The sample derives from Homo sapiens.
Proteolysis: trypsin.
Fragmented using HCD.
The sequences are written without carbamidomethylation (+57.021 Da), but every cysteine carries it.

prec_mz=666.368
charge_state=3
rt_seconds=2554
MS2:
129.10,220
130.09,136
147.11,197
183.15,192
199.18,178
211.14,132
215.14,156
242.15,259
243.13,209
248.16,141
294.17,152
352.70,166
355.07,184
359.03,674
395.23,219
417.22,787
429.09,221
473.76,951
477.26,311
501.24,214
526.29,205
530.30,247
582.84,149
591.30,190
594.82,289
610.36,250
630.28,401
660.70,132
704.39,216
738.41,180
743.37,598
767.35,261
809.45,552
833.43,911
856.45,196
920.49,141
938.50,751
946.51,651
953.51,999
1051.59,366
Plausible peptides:
1) HRPEALELLEAQSKFTK, 0.99
Calculated monoisotopic mass: 1996.0742 Da
Source protein: Kv channel-interacting protein 4 (KCNIP4, Q6PIL6)
Residues: 68-84
Protein's organism: Homo sapiens
Observed mass: 1996.082 Da
Ions assigned:
473.76: b8++
833.43: b7
417.22: b7++
938.50: y8
946.51: b8
809.45: y7
1051.59: y9
594.82: b10++
610.36: y5
530.30: b9++
129.10: y1-H2O
395.23: y3
704.39: b6
243.13: internal LE
526.29: y9++
147.11: y1
591.30: b5
738.41: y6
352.70: b6++
215.14: internal LE-CO
294.17: b2
582.84: y10++
248.16: y2
920.49: y8-H2O
130.09: y1-NH3
660.70: parent-NH3+++